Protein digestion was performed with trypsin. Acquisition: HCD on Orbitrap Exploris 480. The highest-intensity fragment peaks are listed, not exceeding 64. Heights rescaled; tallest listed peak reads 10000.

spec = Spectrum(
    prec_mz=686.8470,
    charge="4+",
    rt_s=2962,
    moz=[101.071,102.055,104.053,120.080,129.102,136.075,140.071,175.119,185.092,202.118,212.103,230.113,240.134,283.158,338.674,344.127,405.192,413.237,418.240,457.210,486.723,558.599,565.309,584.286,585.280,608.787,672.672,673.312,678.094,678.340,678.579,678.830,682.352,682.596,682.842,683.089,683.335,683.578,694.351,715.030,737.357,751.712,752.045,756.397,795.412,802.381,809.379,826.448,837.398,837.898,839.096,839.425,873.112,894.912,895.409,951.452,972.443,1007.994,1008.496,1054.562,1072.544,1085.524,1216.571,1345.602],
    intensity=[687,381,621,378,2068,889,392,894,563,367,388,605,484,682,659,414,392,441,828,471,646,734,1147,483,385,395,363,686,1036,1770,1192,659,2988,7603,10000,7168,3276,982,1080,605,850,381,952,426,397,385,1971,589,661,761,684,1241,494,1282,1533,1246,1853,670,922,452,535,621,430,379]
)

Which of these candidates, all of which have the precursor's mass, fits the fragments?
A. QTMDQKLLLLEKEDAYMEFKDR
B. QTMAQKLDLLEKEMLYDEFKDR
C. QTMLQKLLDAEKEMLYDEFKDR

C.

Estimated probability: 0.99
Peak annotations: 175.119 is y1 +R, 418.240 is y3 +KD, 565.309 is y4 +F, 283.158 is y4++, 694.351 is y5 +E, 809.379 is y6 +D, 405.192 is y6++, 972.443 is y7 +Y, 486.723 is y7++, 1085.524 is y8 +L, 1216.571 is y9 +M, 608.787 is y9++, 1345.602 is y10 +E, 673.312 is y10++, 737.357 is y11++ +K, 837.398 is y13++ +AE, 558.599 is y13+++, 894.912 is y14++ +D, 951.452 is y15++ +L, 1007.994 is y16++ +L, 715.030 is y17+++ +K, 795.412 is y19+++ +LQ, 839.096 is y20+++ +M, 230.113 is b2 +QT, 338.674 is y5-H2O++, 212.103 is b2-H2O, 344.127 is b3-NH3, 457.210 is b4-NH3, 584.286 is b5-H2O, 826.448 is b7-NH3, 413.237 is b7-H2O++, 1054.562 is b9-NH3, 756.397 is b13-NH3++, 101.071 is a1, 202.118 is a2, 682.596 is prec-NH3++++, 102.055 is Imm-E, 104.053 is Imm-M, 120.080 is Imm-F, 136.075 is Imm-Y, 682.842 is prec-NH3++++ 13C, 683.089 is prec-NH3++++ 13C2, 683.335 is prec-NH3++++ 13C3, 837.898 is y13++ 13C, 839.425 is y20+++ 13C, 895.409 is y14++ 13C, 1008.496 is y16++ 13C